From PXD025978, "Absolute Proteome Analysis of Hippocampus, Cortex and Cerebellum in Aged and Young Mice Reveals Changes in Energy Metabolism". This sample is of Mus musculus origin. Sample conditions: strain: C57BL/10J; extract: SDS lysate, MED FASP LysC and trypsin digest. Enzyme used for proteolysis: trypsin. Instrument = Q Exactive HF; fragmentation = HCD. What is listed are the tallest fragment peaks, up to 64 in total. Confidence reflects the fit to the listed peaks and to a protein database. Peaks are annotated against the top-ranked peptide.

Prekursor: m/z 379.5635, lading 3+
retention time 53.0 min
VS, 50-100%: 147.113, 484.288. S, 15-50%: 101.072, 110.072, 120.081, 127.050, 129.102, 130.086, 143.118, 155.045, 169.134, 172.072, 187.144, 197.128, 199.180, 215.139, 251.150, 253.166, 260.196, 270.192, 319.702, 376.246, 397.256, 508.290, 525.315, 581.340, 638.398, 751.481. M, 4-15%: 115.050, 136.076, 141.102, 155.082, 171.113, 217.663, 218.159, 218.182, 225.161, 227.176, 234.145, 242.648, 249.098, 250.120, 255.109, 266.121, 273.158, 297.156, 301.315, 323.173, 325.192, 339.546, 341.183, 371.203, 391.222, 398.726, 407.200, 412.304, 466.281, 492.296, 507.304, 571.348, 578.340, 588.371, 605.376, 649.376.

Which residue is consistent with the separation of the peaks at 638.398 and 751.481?
The spacing comes out at 113.083. That corresponds to leucine or isoleucine (L/I), residue mass 113.084.

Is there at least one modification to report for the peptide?
No, none to report.

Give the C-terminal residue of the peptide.
Lysine, i.e. K.

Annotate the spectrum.
| m/z | ion |
|---|---|
| 147.113 | y1 |
| 260.196 | y2 |
| 397.256 | y3 |
| 525.315 | y4 |
| 638.398 | y5 |
| 319.702 | y5²⁺ |
| 751.481 | y6 |
| 376.246 | y6²⁺ |
| 172.072 | b2 |
| 129.102 | y1-H2O |
| 130.086 | y1-NH3 |
| 507.304 | y4-H2O |
| 508.290 | y4-NH3 |
| 155.045 | b2-NH3 |
| 255.109 | b3-H2O |
| 492.296 | internal LLQH |
| 101.072 | immonium Q |
| 110.072 | immonium H |

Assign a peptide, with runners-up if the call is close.
GNTLLLQHLK [99%]

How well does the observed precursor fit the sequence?
The error is -2.3 ppm, given a calculated m/z of 379.5644.

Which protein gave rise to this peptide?
Ubiquitin-conjugating enzyme E2 Q1 (Ube2q1, Q7TSS2), residues 141 to 150.

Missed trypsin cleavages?
None.